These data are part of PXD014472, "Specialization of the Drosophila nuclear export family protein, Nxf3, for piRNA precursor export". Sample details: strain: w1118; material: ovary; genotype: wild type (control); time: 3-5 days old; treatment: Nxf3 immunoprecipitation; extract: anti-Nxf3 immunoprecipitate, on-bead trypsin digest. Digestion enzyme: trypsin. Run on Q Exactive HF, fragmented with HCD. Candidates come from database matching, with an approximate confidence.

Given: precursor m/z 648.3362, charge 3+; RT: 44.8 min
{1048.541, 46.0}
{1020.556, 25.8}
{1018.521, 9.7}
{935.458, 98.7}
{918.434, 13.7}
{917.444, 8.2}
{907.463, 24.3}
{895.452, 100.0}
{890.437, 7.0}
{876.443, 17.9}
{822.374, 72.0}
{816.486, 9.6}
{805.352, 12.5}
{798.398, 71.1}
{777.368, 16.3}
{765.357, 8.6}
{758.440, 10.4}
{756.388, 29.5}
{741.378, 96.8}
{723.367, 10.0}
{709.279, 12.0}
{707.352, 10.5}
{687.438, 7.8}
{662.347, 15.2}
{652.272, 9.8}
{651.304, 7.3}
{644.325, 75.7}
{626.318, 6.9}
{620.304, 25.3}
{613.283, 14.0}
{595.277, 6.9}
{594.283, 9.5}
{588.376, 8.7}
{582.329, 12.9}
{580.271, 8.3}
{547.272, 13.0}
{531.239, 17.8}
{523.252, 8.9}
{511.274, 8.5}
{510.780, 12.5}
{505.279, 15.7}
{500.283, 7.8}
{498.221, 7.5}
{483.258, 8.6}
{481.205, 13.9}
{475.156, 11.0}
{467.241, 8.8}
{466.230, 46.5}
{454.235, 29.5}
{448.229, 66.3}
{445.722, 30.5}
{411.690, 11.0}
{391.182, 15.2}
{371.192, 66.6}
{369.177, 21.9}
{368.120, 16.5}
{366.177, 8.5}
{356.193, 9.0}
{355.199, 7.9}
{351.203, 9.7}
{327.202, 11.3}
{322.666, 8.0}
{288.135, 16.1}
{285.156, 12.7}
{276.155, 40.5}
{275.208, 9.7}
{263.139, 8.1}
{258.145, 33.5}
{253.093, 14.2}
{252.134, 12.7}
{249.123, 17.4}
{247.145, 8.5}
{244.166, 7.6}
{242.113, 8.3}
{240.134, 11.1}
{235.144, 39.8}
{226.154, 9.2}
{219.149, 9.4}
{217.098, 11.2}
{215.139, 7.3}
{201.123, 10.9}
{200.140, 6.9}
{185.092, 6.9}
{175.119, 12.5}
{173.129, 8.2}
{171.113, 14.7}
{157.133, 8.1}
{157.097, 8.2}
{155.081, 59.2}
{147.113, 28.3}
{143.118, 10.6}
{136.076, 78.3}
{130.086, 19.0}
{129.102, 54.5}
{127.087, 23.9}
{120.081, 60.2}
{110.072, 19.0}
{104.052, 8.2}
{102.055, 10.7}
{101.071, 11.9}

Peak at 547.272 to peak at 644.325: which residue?
The peaks are 97.053 apart, matching proline (P) with residue mass 97.053.

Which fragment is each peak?
147.113 -> y1, 276.155 -> y2, 391.182 -> y3, 547.272 -> y5, 644.325 -> y6, 322.666 -> y6^2+, 741.378 -> y7, 371.192 -> y7^2+, 798.398 -> y8, 895.452 -> y9, 448.229 -> y9^2+, 171.113 -> b2, 285.156 -> b3, 356.193 -> b4, 707.352 -> b7, 822.374 -> b8, 411.690 -> b8^2+, 935.458 -> b9, 1048.541 -> b10, 129.102 -> y1-18, 130.086 -> y1-17, 258.145 -> y2-18, 626.318 -> y6-18, 723.367 -> y7-18, 805.352 -> b8-17, 917.444 -> b9-18, 918.434 -> b9-17, 890.437 -> b18-17^2+, 143.118 -> a2, 907.463 -> a9, 127.087 -> PG-28 internal, 155.081 -> PG internal, 157.097 -> GV internal, 252.134 -> PGP internal, 253.093 -> DH internal, 351.203 -> PPGV internal, 366.177 -> HDL internal, 368.120 -> DHD internal, 369.177 -> PGVD internal, 466.230 -> PPGVD internal, 481.205 -> DHDL internal, 498.221 -> PGVDE internal, 505.279 -> PGPPGV internal, 102.055 -> imm(E), 110.072 -> imm(H)

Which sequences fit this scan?
LGNAVDHDLLPGPPGVDEK, probability 0.99